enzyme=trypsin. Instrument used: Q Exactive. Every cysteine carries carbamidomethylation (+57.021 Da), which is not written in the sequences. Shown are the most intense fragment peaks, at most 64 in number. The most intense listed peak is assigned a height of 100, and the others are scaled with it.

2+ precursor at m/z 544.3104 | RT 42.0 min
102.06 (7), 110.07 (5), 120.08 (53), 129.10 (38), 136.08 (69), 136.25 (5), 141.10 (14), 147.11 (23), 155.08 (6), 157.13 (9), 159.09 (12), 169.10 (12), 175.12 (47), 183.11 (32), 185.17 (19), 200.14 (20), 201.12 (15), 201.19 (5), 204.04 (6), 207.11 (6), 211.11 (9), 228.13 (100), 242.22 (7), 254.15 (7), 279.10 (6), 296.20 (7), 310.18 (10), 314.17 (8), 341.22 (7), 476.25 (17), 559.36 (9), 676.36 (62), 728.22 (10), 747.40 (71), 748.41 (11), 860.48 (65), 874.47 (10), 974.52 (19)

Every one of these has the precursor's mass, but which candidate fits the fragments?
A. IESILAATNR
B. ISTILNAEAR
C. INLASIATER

Which one? C, INLASIATER.

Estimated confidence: very high, 99%
Annotation:
  228.13 b2
  747.40 y7
  860.48 y8
  676.36 y6
  175.12 y1
  183.11 SI-H2O internal
  200.14 a2
  974.52 y9
  476.25 y4
  201.12 SI internal
  211.11 b2-NH3
  102.06 immonium E
  341.22 b3